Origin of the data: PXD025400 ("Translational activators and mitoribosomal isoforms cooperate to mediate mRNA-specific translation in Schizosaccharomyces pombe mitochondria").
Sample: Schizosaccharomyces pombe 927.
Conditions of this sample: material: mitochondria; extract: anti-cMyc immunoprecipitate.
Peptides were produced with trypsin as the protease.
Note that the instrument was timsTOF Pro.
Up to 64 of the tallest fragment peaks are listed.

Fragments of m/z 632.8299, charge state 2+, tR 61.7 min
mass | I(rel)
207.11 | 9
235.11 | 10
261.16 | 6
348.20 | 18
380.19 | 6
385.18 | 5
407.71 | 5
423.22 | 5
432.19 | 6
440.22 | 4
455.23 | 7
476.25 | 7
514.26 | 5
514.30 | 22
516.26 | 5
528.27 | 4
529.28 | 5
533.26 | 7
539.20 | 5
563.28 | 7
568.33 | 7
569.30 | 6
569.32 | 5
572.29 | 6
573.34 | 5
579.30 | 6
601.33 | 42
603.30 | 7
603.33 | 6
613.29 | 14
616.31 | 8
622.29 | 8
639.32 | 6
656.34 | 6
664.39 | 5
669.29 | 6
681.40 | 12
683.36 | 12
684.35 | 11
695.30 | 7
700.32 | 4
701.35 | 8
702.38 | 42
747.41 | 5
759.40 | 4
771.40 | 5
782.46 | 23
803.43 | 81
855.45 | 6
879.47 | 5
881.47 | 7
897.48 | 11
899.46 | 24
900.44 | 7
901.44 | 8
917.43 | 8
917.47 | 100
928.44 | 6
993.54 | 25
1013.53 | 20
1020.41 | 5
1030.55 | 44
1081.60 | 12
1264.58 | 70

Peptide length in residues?
11 residues long.

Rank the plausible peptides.
SFINTTSPLRE, 99%

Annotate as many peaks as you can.
207.11 is a2, 235.11 is b2, 261.16 is int FI, 348.20 is b3, 476.25 is int FINT, 514.30 is y4, 563.28 is b5, 601.33 is y5, 702.38 is y6, 803.43 is y7, 899.46 is y8-H2O, 900.44 is y8-NH3, 901.44 is y8-NH3 13C, 917.47 is y8, 1013.53 is y9-NH3, 1030.55 is y9

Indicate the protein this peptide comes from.
Lap-Emerin-Man domain protein 2 (lem2, Q10109), residues 678 to 688.

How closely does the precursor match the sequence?
The m/z calculates to 632.8302, so the error is -0.5 ppm.

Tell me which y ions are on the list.
y4, y5, y6, y7, y8 and y9.